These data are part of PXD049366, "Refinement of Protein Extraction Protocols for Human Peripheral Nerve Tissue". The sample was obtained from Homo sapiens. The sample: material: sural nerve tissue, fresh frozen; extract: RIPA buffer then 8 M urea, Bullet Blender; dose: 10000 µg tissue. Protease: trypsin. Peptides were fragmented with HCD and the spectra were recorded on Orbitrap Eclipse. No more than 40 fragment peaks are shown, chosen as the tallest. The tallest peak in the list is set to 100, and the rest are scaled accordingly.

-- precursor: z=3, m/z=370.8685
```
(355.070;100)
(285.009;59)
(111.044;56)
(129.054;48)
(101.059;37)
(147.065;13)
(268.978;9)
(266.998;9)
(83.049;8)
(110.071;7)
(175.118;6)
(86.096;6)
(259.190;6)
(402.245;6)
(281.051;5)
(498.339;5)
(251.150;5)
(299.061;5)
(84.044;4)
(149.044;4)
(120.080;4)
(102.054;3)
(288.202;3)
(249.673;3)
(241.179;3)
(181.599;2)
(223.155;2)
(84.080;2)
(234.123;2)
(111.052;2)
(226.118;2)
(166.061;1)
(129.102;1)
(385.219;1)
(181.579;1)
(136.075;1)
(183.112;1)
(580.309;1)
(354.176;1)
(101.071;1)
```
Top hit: LHIDTENLR
P(correct): 90%
Modifications: none; Elemental formula: C47H79N15O16; Calculated monoisotopic mass: 1109.5829 Da; Share of listed intensity explained: 10%; Backbone bonds with an ion: 5 of 8; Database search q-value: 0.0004; Protein match: Sarcolemmal membrane-associated protein (SLMAP, Q14BN4); Position in protein: 555-563; Taxon: Homo sapiens; Neutral mass: 1109.584 Da; Order not shown by the fragments: L1-H2, I3-T5
Matched peaks:
- 175.118: y1 +R
- 288.202: y2 +L
- 402.245: y3 +N
- 251.150: b2 +LH
- 580.309: b5 +IDT
- 385.219: y3-NH3
- 223.155: a2
- 84.044: imm(E-H2O)
- 86.096: imm(L/I)
- 102.054: imm(E)
- 110.071: imm(H)